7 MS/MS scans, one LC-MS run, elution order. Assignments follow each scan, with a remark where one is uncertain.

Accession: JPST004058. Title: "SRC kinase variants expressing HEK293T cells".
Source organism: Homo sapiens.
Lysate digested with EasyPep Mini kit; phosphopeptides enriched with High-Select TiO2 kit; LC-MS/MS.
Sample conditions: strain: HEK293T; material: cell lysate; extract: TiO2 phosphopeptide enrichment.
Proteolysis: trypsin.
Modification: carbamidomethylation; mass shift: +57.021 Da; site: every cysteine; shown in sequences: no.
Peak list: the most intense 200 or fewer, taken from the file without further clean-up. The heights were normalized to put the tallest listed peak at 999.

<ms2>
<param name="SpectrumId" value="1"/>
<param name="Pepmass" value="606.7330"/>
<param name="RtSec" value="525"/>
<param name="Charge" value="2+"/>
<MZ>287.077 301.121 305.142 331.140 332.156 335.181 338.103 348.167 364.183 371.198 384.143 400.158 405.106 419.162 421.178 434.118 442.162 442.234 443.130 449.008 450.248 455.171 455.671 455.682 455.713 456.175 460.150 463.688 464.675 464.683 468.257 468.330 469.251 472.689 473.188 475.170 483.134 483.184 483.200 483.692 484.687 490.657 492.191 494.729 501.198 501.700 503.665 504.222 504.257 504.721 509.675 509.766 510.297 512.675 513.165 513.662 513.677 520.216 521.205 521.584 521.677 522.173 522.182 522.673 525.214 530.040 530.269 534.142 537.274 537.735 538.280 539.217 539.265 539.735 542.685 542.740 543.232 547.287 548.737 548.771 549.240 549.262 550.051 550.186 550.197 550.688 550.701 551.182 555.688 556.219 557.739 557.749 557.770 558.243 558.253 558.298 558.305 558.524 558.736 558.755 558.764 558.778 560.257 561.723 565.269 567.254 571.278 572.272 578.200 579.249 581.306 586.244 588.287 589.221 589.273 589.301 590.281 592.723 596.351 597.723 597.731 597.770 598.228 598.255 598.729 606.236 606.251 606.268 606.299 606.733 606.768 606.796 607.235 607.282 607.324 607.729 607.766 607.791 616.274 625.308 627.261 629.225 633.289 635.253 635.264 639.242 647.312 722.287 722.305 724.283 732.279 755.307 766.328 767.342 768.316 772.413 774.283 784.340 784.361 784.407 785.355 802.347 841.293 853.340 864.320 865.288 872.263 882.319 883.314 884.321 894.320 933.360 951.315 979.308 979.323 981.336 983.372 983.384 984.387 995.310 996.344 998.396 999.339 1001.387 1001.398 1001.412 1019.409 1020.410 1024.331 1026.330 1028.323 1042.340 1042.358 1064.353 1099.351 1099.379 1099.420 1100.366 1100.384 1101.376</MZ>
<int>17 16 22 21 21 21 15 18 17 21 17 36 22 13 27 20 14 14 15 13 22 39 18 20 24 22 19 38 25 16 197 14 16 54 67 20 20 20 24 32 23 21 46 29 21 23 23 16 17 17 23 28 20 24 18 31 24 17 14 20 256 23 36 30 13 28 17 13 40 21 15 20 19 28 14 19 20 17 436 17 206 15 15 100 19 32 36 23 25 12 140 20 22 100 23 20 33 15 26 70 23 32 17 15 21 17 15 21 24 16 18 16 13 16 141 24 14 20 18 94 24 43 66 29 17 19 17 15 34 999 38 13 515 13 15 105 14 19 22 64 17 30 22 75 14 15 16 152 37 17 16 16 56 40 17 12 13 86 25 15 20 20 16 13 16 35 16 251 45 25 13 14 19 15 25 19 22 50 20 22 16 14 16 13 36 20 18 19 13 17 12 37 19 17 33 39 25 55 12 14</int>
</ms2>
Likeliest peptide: LGCCSS[Phospho]PHSK (firm, 98%)
Intensity explained: 45%
From protein: NEDD4-binding protein 1 (N4BP1, O75113)
Order not shown by the fragments: S9-K10
Annotation:
371.198 y3
468.257 y4
635.253 y5
722.287 y6
882.319 y7
1042.340 y8
521.677 y8++
1099.379 y9
550.186 y9++
331.140 b3
578.200 b5
979.323 b8
450.248 y4-H2O
537.274 y5-H3PO4
784.340 y7-H3PO4
864.320 y7-H2O
865.288 y7-NH3
1024.331 y8-H2O
472.689 y8-H3PO4++
512.675 y8-H2O++
513.165 y8-NH3++
1001.398 y9-H3PO4
501.198 y9-H3PO4++
484.687 b9-H3PO4++
951.315 a8
557.739 precursor-H3PO4++
597.723 precursor-H2O++
606.733 precursor++
501.700 y9-H3PO4++ iso1
522.182 y8++ iso1
538.280 y5-H3PO4 iso1
550.688 y9++ iso1
558.243 precursor-H3PO4++ iso1
598.228 precursor-H2O++ iso1
598.729 precursor-H2O++ iso2
607.235 precursor++ iso1
1100.384 y9 iso1

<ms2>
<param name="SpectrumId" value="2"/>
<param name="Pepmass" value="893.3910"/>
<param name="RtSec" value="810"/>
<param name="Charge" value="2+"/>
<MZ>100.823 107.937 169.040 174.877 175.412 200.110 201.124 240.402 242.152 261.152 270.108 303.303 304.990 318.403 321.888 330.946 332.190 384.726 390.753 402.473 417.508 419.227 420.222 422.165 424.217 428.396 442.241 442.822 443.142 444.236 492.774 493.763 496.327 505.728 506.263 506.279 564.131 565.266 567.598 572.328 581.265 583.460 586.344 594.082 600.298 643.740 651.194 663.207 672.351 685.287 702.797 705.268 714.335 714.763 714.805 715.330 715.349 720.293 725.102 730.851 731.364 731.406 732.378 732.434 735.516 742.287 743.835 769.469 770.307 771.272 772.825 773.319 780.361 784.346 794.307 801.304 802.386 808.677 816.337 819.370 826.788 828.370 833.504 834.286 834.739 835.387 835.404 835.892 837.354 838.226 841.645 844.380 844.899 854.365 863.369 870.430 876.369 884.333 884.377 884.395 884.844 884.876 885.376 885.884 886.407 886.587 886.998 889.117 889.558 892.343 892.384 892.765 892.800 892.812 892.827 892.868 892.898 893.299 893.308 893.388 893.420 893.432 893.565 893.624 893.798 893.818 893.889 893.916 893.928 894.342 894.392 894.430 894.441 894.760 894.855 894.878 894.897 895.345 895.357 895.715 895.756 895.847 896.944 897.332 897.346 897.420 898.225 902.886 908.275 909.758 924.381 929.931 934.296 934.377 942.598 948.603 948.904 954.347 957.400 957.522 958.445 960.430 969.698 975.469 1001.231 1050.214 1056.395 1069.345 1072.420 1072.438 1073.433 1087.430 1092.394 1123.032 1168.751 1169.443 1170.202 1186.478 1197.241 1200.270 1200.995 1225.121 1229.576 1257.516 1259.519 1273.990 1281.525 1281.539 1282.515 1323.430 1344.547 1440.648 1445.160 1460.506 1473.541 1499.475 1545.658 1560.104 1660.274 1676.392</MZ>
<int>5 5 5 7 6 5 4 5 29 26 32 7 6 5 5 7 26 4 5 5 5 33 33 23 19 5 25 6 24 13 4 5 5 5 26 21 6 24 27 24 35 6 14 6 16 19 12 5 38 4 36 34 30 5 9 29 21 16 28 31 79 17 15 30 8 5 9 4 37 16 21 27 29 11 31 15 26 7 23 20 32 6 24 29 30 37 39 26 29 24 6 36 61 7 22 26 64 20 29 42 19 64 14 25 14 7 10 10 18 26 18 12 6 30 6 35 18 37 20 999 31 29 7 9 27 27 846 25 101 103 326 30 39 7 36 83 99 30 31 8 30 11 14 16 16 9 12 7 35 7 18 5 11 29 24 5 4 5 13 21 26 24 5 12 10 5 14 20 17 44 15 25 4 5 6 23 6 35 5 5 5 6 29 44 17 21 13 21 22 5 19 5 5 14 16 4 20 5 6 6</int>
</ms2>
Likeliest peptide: QIAESANSSS[Phospho]PQSSAGGK (fair, 75%); QIAESANSS[Phospho]SPQSSAGGK (speculative, 20%)
From protein: Probable helicase with zinc finger domain (HELZ, P42694)
Annotation, assuming the first:
261.152 y3
332.190 y4
419.227 y5
506.263 y6
731.364 y8
1072.438 y11
1186.478 y12
1257.516 y13
1344.547 y14
772.825 y16++
242.152 b2
600.298 b6
714.335 b7
1169.443 y12-NH3
780.361 y17-H3PO4++
424.217 b4-H2O
784.346 b8-NH3
884.377 precursor-H2O++
884.876 precursor-NH3++
893.388 precursor++
885.376 precursor-NH3++ iso1
885.884 precursor-NH3++ iso2
1073.433 y11 iso1

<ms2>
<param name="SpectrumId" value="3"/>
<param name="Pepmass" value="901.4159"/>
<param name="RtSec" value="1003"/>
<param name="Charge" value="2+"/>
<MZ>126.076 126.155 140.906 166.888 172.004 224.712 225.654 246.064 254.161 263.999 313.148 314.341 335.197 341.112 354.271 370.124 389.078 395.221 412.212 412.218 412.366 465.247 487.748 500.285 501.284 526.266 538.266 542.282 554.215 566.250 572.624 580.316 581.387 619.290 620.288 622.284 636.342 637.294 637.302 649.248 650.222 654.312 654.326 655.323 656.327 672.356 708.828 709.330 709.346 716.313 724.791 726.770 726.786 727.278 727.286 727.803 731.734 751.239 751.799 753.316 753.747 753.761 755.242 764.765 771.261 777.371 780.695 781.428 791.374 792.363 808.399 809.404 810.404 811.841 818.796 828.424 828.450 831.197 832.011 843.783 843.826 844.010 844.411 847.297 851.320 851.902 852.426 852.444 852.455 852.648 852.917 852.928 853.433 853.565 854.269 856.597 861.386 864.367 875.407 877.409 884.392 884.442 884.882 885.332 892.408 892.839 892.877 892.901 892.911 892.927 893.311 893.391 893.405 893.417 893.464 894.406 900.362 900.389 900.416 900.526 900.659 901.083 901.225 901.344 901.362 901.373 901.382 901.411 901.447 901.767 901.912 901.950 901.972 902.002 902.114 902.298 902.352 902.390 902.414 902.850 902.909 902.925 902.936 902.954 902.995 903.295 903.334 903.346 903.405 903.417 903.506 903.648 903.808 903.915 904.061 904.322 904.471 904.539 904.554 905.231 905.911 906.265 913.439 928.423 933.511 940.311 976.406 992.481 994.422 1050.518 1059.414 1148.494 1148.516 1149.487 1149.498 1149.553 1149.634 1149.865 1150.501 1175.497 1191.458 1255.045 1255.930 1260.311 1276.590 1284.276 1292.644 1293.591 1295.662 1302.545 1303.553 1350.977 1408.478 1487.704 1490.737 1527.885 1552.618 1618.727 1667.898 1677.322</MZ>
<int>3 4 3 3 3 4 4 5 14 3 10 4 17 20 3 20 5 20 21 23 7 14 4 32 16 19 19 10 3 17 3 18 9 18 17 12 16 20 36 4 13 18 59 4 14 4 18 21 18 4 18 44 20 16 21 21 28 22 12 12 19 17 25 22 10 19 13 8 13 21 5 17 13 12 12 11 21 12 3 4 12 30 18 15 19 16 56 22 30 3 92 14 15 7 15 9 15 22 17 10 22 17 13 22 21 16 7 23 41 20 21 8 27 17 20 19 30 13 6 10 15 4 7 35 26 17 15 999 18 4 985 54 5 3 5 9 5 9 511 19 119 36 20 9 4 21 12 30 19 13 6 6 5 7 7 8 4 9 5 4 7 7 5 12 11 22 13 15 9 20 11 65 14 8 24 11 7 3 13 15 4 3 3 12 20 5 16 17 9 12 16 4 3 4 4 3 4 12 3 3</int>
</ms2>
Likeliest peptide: PSQVNGAPGS[Phospho]PTEPAGQK (fair, 65%); PSQVNGAPGSPT[Phospho]EPAGQK (speculative, 5%); other (speculative, 30%)
Annotation, assuming the first:
500.285 y5
994.422 y9
1148.494 y11
313.148 b3
412.218 b4
526.266 b5
654.326 b7
808.399 b9
1302.545 b13
809.404 y8-H2O
976.406 y9-H2O
1050.518 y11-H3PO4
1292.644 y14-H3PO4
566.250 b6-NH3
637.294 b7-NH3
791.374 b9-NH3
877.409 b10-H3PO4
852.426 precursor-H3PO4++
892.408 precursor-H2O++
892.911 precursor-NH3++
901.411 precursor++
501.284 y5 iso1
810.404 y8-H2O iso1
901.912 precursor++ iso1
1149.498 y11 iso1
1303.553 b13 iso1

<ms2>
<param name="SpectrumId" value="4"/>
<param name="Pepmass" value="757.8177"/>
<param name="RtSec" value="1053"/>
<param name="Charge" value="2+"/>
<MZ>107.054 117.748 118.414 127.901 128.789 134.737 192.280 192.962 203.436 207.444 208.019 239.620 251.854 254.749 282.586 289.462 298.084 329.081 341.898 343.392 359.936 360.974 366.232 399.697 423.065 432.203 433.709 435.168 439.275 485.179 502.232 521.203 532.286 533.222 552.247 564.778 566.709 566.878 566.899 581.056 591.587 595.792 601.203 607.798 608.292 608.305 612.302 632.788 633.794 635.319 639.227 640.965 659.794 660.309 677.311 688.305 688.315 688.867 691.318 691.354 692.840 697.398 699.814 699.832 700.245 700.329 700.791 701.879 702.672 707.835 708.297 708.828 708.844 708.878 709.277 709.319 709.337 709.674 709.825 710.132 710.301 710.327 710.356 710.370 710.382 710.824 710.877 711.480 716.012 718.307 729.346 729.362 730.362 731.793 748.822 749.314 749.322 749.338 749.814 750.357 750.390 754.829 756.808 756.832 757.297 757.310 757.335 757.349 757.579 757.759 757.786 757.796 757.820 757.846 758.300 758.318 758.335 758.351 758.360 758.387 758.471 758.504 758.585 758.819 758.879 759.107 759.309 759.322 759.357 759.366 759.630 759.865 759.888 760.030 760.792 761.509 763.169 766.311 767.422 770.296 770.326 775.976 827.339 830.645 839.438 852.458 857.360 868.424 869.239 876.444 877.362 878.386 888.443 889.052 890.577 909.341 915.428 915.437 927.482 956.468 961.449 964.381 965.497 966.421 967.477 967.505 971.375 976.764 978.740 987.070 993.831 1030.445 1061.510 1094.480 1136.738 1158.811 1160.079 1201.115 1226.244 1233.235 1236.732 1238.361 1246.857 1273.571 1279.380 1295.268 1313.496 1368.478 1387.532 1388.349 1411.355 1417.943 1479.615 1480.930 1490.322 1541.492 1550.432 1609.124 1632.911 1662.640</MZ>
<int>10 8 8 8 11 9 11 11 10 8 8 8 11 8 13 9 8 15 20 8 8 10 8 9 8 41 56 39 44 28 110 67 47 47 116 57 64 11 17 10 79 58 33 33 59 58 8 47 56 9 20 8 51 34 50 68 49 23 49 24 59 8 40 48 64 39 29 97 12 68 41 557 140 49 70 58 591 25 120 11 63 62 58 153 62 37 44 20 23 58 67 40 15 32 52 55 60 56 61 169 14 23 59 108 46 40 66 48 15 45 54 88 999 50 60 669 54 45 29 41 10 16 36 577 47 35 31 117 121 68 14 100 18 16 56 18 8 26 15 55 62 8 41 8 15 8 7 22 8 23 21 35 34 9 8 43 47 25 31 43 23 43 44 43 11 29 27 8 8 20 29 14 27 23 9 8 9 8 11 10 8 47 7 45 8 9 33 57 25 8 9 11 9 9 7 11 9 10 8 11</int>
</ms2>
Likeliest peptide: NSSYVHGGLDS[Phospho]NGK (firm, 99%)
Intensity explained: 15%
From protein: Ras GTPase-activating protein-binding protein 1 (G3BP1, Q13283)
Order not shown by the fragments: S2-V5, G8-L9, S11-K14
Annotation:
485.179 y4
770.296 y7
827.339 y8
964.381 y9
700.791 y13++
688.305 b6
915.428 b9
1030.445 b10
502.232 y5-H3PO4
729.346 y8-H3PO4
433.709 y9-H3PO4++
965.497 y10-H3PO4
564.778 y11-H3PO4++
608.292 y12-H3PO4++
533.222 b5-H2O
660.309 a6
708.828 precursor-H3PO4++
748.822 precursor-H2O++
749.314 precursor-NH3++
749.322 precursor-H2O++ iso1
749.814 precursor-NH3++ iso1

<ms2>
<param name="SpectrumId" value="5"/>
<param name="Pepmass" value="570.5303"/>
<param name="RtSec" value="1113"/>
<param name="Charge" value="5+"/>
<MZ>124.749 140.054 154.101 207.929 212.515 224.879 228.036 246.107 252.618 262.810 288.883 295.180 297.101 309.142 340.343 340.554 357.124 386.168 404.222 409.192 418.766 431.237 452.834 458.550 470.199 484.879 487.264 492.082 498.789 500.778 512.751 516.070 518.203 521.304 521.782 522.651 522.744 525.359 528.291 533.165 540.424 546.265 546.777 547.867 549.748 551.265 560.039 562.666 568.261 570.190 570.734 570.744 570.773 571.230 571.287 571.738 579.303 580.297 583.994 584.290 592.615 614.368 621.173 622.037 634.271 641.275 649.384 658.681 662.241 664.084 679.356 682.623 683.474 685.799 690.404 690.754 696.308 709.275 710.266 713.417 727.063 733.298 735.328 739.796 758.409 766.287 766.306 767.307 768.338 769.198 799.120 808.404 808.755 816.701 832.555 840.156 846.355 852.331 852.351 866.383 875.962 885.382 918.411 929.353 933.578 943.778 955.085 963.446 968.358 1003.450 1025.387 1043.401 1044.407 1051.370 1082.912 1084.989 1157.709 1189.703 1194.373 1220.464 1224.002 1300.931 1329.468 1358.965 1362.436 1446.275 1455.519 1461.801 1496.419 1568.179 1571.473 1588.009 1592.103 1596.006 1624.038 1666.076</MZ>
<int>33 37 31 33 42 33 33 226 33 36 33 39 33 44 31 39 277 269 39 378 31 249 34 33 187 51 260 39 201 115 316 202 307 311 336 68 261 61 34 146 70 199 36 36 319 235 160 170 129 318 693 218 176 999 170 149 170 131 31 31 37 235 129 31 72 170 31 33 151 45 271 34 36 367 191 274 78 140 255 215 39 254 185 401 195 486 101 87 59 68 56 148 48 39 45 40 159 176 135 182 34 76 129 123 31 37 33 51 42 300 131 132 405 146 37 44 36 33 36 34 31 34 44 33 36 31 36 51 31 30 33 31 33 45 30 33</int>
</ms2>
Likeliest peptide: not identified

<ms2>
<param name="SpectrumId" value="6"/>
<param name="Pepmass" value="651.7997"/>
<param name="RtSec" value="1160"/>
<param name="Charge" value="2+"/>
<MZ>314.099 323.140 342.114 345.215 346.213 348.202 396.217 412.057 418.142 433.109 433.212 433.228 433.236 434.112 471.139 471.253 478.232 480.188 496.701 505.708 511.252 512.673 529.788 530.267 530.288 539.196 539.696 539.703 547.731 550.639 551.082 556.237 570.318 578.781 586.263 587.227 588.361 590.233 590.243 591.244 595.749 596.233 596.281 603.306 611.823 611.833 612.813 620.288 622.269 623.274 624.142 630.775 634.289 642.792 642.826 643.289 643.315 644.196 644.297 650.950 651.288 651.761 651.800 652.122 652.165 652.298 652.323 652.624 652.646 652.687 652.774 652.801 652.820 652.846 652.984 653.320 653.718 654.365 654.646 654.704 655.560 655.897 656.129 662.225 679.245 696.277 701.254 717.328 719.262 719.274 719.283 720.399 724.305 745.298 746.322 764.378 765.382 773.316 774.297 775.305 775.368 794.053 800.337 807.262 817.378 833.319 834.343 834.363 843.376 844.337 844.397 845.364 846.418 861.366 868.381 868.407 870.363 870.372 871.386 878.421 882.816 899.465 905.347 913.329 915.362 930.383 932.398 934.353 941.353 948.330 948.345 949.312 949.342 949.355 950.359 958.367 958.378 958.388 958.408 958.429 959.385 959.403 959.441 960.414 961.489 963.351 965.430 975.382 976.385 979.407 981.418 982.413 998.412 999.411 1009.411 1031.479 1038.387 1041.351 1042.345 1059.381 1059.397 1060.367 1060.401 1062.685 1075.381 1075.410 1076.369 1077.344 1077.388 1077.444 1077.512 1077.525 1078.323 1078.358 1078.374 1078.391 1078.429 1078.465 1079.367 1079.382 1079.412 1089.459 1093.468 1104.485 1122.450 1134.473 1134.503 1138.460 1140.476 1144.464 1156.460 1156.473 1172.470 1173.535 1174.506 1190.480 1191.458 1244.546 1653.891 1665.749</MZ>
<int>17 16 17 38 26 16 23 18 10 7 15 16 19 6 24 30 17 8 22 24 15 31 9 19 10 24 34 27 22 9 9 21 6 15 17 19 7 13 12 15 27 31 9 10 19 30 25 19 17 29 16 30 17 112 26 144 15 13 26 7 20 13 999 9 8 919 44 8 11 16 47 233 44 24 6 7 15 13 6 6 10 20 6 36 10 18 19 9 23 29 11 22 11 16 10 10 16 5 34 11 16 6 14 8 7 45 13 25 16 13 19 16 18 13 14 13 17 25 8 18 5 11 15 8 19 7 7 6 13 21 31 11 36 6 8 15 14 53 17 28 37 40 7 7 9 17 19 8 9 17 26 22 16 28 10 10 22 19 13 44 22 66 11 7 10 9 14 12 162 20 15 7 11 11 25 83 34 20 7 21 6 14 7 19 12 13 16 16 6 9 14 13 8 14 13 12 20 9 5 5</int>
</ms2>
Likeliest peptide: RFEPY[Phospho]ANPTK (tentative, 40%); other (tentative, 60%)
Annotation:
345.215 y3
530.288 y5
773.316 y6
870.372 y7
999.411 y8
433.212 b3
530.267 b4
844.337 b6
958.378 b7
1156.460 b9
941.353 b7-NH3
1038.387 b8-NH3
1138.460 b9-H2O
930.383 a7
642.792 precursor-H2O++
643.289 precursor-NH3++

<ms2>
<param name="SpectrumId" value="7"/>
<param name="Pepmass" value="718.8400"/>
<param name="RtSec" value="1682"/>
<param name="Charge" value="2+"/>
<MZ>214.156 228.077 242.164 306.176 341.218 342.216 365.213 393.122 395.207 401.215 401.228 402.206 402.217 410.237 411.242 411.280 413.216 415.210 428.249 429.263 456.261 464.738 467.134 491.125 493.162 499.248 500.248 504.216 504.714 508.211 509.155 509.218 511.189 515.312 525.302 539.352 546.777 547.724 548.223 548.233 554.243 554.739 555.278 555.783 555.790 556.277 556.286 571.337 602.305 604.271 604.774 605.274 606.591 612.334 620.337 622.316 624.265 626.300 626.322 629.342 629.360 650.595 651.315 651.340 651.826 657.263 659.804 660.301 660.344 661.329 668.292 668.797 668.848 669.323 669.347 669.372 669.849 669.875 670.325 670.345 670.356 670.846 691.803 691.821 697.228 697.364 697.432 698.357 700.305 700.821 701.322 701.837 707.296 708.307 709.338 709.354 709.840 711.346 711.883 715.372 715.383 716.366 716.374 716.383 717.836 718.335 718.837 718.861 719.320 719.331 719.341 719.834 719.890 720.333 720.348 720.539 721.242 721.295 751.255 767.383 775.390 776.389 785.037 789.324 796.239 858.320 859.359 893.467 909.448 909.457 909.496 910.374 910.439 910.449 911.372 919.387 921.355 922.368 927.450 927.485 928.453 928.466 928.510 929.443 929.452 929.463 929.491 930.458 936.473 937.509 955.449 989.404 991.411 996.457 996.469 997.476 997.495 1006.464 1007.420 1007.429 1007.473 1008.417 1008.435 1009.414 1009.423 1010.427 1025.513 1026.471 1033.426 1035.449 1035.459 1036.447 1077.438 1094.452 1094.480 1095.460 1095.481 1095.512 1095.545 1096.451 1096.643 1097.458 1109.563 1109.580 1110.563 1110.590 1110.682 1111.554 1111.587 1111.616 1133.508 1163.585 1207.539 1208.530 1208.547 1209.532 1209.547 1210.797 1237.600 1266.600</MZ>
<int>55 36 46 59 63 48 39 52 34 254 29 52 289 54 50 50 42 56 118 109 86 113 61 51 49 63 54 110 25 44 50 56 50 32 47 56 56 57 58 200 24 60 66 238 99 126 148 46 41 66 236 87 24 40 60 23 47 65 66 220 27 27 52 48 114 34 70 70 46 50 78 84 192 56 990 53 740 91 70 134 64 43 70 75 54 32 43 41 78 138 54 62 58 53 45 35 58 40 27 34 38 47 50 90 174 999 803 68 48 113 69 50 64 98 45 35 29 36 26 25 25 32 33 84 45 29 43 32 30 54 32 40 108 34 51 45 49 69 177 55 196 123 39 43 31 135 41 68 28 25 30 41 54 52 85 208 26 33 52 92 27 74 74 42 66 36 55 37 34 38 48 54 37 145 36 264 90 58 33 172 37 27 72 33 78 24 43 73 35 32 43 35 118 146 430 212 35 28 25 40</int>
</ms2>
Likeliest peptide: VQISPDS[Phospho]GGLPER as its M+2 isotope (tentative, 45%); VQIS[Phospho]PDSGGLPER as its M+2 isotope (tentative, 40%); other (speculative, 15%)
From protein: Far upstream element-binding protein 2 (KHSRP, Q92945)
Annotation, assuming the first:
401.215 y3
910.374 y8
1007.420 y9
504.216 y9++
1094.452 y10
547.724 y10++
1207.539 y11
604.271 y11++
668.292 y12++
341.218 b3
428.249 b4
525.302 b5
921.355 b9
697.364 y7-H3PO4
909.457 y9-H3PO4
989.404 y9-H2O
996.469 y10-H3PO4
1077.438 y10-NH3
1109.563 y11-H3PO4
555.278 y11-H3PO4++
1237.600 y12-H3PO4
410.237 b4-H2O
622.316 b6-H2O
709.338 b7-H3PO4
789.324 b7-H2O
936.473 b10-H3PO4
668.848 precursor-H3PO4++
717.836 precursor++
504.714 y9++ iso1
548.223 y10++ iso1
555.783 y11-H3PO4++ iso1
556.286 y11-H3PO4++ iso2
604.774 y11++ iso1
605.274 y11++ iso2
668.797 y12++ iso1
669.347 precursor-H3PO4++ iso1
669.849 precursor-H3PO4++ iso2
670.345 precursor-H3PO4++ iso3
718.335 precursor++ iso1
718.837 precursor++ iso2
911.372 y8 iso1
997.476 y10-H3PO4 iso1
1008.417 y9 iso1
1009.414 y9 iso2
1009.423 y9 iso2
1010.427 y9 iso3
1095.460 y10 iso1
1110.563 y11-H3PO4 iso1
1208.547 y11 iso1
1209.547 y11 iso2